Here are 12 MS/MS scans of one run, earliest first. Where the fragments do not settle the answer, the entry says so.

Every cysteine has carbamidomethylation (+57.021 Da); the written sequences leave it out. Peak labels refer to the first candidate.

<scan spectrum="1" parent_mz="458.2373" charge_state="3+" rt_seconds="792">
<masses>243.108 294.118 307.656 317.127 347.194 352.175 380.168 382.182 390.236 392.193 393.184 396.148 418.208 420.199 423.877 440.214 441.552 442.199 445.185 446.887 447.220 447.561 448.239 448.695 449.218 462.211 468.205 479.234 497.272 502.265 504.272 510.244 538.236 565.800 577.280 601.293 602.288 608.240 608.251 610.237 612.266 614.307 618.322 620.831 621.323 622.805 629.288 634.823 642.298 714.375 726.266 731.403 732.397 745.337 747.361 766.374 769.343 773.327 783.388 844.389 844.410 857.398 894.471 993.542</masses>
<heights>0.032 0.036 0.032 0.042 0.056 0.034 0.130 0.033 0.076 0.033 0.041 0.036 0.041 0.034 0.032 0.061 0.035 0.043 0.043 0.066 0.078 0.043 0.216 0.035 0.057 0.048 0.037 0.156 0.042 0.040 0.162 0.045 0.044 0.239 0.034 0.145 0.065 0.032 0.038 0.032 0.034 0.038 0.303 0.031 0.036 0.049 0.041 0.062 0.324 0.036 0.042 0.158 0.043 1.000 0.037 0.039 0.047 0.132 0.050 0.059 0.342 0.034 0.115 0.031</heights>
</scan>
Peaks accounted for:
- b2+, 243.108
- a3+, 352.175
- b3+, 380.168
- y3+, 390.236
- b4-NH3+, 462.211
- b4+, 479.234
- y8++, 497.272
- y4+, 504.272
- y9++, 565.800
- y5-NH3+, 601.293
- a5+, 614.307
- y5+, 618.322
- y10-H2O++, 620.831
- y10-NH3++, 621.323
- b5+, 642.298
- y6-NH3+, 714.375
- y6+, 731.403
- y7+, 894.471
- y8+, 993.542
Candidates:
#1 NQHVYLNNDKK	confident, 99%
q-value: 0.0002

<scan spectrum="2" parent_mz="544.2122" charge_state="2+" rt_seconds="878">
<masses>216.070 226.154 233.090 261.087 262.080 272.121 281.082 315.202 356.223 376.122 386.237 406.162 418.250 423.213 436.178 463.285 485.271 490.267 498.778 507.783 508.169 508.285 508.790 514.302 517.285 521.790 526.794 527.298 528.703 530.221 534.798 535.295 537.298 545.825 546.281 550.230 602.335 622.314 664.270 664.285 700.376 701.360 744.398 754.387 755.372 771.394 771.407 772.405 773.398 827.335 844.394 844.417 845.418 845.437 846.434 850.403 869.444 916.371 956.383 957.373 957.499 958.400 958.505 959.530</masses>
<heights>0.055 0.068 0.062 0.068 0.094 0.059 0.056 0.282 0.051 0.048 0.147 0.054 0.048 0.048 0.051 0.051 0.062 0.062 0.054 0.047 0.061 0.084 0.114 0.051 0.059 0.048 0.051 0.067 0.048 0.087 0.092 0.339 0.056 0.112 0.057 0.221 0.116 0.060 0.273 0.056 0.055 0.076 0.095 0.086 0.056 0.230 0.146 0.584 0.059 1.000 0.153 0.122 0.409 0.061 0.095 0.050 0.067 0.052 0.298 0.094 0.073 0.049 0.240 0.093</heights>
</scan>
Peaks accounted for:
- b2+, 261.087
- y3+, 436.178
- y4+, 550.230
- y5+, 664.270
- y6+, 827.335
- y7+, 956.383
Candidates:
#1 MEYNNCEK	confident, 99%
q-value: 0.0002

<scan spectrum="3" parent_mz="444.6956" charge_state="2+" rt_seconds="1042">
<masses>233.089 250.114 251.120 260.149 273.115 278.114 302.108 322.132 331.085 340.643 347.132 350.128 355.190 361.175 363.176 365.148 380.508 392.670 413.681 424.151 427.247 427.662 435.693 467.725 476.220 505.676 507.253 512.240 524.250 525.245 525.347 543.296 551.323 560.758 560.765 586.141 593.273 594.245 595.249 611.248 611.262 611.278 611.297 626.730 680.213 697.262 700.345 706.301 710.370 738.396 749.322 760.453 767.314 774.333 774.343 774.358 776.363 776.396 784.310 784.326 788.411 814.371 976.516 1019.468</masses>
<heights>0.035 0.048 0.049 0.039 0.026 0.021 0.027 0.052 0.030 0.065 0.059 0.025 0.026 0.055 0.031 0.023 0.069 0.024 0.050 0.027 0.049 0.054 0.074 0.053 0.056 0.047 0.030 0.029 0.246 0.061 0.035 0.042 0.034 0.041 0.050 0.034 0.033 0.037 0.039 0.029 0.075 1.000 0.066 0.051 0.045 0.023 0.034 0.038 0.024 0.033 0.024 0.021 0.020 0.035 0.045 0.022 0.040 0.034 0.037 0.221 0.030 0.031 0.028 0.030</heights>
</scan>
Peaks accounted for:
- a2+, 250.114
- y2-NH3+, 273.115
- b2+, 278.114
- b3-H2O+, 347.132
- b3+, 365.148
- parent-H2O++, 435.693
- y4+, 524.250
- y5-H2O+, 593.273
- y5-NH3+, 594.245
- y5+, 611.278
- y6+, 774.343
Candidates:
#1 NYSYADR	likely, 75%

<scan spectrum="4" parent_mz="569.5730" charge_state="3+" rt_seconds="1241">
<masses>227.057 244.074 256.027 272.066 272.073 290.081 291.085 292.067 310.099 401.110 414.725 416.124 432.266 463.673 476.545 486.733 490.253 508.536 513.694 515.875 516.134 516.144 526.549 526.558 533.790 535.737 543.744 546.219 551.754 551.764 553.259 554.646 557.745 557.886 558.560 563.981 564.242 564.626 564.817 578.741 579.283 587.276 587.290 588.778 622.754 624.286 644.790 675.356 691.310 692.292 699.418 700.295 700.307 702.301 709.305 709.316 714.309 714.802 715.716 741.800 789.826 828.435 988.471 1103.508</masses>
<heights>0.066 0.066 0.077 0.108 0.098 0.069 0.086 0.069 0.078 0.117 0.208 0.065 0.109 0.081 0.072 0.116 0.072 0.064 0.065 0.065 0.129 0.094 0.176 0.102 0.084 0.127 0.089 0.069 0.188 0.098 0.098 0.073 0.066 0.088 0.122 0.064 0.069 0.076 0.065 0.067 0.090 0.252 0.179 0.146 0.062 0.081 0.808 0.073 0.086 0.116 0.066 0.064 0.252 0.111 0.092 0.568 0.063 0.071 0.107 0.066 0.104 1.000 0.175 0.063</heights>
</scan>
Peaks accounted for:
- b2-H2O+, 272.073
- b2+, 290.081
- b3-H2O+, 401.110
- y7++, 414.725
- b4-H2O+, 516.144
- y9++, 551.754
- y10++, 587.276
- y11++, 644.790
- y12-H2O++, 700.307
- y12++, 709.316
- y7+, 828.435
- y8+, 988.471
Candidates:
#1 ECEDANCPYHGNIK	probable, 90%
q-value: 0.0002

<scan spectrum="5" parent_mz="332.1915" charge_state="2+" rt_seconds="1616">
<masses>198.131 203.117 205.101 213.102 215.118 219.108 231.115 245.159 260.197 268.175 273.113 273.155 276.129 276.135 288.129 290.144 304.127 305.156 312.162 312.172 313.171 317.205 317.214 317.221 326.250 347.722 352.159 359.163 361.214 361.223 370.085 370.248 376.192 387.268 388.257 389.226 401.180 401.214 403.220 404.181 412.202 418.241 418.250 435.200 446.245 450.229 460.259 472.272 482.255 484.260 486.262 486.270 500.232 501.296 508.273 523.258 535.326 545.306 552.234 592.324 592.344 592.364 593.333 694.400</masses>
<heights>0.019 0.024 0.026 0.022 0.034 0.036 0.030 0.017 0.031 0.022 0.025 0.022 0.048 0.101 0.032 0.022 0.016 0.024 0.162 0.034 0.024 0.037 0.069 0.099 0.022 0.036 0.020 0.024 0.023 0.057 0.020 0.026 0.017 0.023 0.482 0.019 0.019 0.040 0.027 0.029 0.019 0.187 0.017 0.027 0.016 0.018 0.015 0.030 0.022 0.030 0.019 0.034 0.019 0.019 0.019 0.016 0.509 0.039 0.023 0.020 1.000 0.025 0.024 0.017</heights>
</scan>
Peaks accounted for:
- y2+, 260.197
- b3+, 276.135
- y3+, 317.221
- y4-H2O+, 370.248
- y4+, 388.257
- y5+, 535.326
- y6+, 592.344
Candidates:
#1 AGFAGIK	confident, 98%
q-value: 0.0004

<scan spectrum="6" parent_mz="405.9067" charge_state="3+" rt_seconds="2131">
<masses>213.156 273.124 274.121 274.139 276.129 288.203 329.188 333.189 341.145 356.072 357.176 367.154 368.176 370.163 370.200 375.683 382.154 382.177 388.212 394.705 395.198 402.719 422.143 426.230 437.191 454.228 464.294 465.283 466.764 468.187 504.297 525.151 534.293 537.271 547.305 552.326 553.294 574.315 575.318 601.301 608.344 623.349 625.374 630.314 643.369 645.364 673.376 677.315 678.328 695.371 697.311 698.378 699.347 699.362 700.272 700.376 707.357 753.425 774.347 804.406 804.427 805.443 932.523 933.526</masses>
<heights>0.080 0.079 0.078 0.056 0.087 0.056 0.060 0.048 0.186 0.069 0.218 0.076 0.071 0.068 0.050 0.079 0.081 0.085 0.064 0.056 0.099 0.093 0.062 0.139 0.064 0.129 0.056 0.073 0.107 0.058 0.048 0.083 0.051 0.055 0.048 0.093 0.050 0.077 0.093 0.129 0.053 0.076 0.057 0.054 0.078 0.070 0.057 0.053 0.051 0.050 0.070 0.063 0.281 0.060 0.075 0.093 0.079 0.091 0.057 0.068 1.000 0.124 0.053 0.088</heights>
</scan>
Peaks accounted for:
- b2+, 213.156
- PDQ internal, 341.145
- DQL internal, 357.176
- y7++, 402.719
- PDQL internal, 454.228
- y4+, 464.294
- y8++, 466.764
- y5-NH3+, 575.318
- PDQLF internal, 601.301
- y7+, 804.427
- y8+, 932.523
Candidates:
#1 LVAKPDQLFGK	probable, 90%
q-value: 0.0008

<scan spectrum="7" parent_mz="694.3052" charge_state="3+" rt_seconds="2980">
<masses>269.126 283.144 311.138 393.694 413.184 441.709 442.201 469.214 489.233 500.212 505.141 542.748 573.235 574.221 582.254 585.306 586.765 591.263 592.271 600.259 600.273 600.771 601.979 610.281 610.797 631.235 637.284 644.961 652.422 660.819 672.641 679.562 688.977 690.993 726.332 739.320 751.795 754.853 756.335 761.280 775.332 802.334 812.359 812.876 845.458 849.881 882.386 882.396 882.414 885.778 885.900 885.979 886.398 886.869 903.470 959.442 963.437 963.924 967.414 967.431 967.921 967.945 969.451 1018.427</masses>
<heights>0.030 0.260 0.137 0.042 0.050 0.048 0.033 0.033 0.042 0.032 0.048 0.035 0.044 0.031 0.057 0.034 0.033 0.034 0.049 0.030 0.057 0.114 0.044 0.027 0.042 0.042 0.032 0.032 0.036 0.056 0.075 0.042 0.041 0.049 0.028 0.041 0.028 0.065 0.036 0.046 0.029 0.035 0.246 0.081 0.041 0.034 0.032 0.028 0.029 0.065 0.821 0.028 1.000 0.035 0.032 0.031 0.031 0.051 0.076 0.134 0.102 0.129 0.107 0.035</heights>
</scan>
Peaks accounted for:
- a2+, 283.144
- b2+, 311.138
- y8++, 441.709
- b8++, 500.212
- b4+, 573.235
- b10-H2O++, 591.263
- b10++, 600.259
- y11++, 610.281
- y12++, 660.819
- y13++, 726.332
- y14++, 754.853
- y15++, 812.359
- y8+, 882.396
- y16++, 885.900
- y16++ iso1, 886.398
- y17++, 967.431
- b17++, 967.921
- y9+, 969.451
Candidates:
#1 FYFDGMTHISPASYEGMK	confident, 99%
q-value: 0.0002

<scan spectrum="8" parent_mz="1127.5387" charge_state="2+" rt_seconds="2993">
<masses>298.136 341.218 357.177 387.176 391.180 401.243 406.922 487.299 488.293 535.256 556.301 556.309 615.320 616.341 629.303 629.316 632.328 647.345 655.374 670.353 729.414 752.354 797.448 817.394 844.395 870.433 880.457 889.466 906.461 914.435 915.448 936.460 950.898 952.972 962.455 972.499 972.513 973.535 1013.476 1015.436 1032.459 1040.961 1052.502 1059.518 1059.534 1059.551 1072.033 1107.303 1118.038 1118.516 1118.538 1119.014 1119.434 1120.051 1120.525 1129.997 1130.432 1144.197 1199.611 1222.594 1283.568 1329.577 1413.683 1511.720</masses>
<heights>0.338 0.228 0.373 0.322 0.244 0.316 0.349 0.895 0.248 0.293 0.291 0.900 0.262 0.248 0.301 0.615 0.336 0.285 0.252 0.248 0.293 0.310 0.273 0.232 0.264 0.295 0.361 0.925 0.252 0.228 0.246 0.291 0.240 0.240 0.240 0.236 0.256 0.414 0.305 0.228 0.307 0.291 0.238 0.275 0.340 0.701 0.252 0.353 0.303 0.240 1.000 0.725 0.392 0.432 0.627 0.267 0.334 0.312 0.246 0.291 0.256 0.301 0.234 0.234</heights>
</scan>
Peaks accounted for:
- b3-H2O+, 298.136
- LEN internal, 357.177
- y4+, 487.299
- y5+, 616.341
- b6+, 629.316
- y6+, 729.414
- b8+, 844.395
- y9+, 972.513
- y19++, 1013.476
- b10-NH3+, 1015.436
- b10+, 1032.459
- y10+, 1059.551
- parent-H2O++, 1118.538
- parent-NH3++, 1119.014
- y11+, 1222.594
- y14+, 1511.720
Candidates:
#1 LDSIAENTMGYSGADLENVVR	confident, 99%
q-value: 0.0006

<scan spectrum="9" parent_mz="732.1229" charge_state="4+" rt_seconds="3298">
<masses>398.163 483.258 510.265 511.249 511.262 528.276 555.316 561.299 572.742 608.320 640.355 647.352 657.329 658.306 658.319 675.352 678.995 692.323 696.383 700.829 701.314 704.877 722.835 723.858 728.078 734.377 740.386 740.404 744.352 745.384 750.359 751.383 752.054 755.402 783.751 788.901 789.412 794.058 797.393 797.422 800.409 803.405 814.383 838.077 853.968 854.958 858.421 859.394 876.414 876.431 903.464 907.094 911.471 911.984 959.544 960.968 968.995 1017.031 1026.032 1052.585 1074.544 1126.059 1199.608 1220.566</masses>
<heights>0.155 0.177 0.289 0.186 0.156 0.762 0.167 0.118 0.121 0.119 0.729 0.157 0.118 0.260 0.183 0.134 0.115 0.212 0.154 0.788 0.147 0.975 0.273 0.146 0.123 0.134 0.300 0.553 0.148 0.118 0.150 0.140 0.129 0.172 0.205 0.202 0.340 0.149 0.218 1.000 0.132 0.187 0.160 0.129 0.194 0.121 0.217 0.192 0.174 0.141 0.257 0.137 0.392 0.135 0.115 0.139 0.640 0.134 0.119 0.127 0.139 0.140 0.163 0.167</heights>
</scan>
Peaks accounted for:
- b5-NH3+, 398.163
- b6-H2O+, 510.265
- b6-NH3+, 511.249
- b6+, 528.276
- y10++, 555.316
- y4+, 561.299
- y12++, 640.355
- a7+, 647.352
- b7-H2O+, 657.329
- b7-NH3+, 658.319
- b7+, 675.352
- y13++, 704.877
- y14++, 740.404
- y15-NH3++, 788.901
- y15++, 797.422
- y16++, 853.968
- b9-H2O+, 858.421
- b9-NH3+, 859.394
- b9+, 876.414
- y17++, 911.471
- y18++, 968.995
- y19-NH3++, 1017.031
- y9+, 1052.585
- y21++, 1126.059
- y22++, 1199.608
Candidates:
#1 ATGANIFSNLDDLNAEGLGHAGLIEERK	probable, 90%
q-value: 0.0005

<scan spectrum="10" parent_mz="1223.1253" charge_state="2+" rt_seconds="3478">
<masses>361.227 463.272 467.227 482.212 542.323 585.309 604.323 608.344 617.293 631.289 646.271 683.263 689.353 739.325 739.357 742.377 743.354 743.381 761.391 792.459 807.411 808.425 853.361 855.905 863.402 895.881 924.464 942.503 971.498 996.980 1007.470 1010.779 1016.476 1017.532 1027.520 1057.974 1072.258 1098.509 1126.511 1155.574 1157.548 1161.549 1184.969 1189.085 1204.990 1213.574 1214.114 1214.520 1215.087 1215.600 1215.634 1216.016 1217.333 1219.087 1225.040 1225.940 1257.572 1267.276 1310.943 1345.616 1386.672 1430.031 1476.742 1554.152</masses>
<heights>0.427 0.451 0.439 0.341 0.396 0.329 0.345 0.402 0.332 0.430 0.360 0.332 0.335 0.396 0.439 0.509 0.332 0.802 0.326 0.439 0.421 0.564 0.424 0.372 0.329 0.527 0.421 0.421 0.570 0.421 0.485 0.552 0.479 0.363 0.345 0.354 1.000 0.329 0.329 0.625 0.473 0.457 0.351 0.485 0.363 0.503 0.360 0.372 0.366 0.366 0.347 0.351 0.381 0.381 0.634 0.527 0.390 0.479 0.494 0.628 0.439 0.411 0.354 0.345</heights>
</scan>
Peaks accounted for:
- b7+, 743.381
- y7+, 807.411
- b10+, 1027.520
- b11+, 1155.574
- parent-H2O++, 1214.114
Candidates:
#1 AGEIVCIQVGQAGNQIAGAFWQK	possible, 60%

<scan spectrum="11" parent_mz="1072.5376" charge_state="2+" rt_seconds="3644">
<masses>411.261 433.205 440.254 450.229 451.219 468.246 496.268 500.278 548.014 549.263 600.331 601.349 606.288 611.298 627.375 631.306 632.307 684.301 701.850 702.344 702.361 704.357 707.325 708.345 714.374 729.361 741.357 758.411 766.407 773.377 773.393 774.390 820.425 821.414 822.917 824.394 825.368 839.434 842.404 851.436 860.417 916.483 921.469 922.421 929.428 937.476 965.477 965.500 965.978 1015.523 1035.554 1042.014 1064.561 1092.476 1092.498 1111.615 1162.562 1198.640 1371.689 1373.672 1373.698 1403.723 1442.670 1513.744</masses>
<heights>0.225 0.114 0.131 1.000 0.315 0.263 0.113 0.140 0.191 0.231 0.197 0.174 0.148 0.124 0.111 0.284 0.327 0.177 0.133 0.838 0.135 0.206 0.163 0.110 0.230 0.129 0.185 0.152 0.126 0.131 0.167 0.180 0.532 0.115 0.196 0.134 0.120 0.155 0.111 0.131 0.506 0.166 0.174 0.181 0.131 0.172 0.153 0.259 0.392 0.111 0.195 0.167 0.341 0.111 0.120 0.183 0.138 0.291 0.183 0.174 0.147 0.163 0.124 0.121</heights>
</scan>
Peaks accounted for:
- b5+, 500.278
- y5+, 600.331
- b6-H2O+, 611.298
- y12++, 701.850
- y6+, 714.374
- y13++, 758.411
- b15++, 821.414
- y14++, 822.917
- y7+, 851.436
- y17++, 965.500
- b11-H2O+, 1162.562
Candidates:
#1 TLGLDEIGYAFLHNPNELK	probable, 90%
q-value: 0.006

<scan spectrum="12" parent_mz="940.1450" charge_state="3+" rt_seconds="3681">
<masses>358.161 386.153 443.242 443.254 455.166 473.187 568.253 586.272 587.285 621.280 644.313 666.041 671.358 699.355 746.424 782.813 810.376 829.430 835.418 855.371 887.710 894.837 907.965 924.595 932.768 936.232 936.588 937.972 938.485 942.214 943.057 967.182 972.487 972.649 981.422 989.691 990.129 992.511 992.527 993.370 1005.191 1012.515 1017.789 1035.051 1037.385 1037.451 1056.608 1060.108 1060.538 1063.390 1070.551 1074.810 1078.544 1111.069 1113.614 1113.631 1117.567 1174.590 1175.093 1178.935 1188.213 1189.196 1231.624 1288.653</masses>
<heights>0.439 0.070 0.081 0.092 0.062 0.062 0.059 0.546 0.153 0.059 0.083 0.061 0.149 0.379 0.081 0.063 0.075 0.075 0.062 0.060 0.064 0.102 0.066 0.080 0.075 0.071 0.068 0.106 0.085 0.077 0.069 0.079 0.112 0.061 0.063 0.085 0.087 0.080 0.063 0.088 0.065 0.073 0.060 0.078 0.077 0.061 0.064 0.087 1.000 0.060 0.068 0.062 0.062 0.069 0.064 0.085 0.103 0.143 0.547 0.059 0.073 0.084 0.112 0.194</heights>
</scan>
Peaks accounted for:
- b3+, 358.161
- EDID internal, 473.187
- b5-H2O+, 568.253
- b5+, 586.272
- a6+, 671.358
- b6+, 699.355
- y10+, 1056.608
- y20++, 1060.538
- y11+, 1113.631
- y22++, 1174.590
- y24++, 1288.653
Candidates:
#1 LEDIDIPDDFANSFIGPTIGNEGIKK	probable, 90%
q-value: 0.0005

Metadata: Biological source: Candidatus Lokiarchaeum ossiferum. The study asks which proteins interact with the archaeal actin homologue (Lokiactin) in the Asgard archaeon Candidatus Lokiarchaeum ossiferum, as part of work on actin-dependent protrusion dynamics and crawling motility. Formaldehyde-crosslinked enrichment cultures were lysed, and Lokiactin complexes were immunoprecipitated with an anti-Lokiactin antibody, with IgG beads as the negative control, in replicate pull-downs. Mild formaldehyde crosslinking, detergent lysis, anti-Lokiactin or IgG magnetic-bead IP; on-bead LysC/trypsin digestion, C18 StageTips; nanoLC (Aurora C18, 60 min gradient) on timsTOF HT in DDA-PASEF mode; FragPipe label-free quantification. Experimental condition: material: formaldehyde-crosslinked cell lysate; treatment: IgG beads (control); extract: immunoprecipitation, on-bead digest. Enzyme used for proteolysis: trypsin. Mass spectrometer used: timsTOF HT.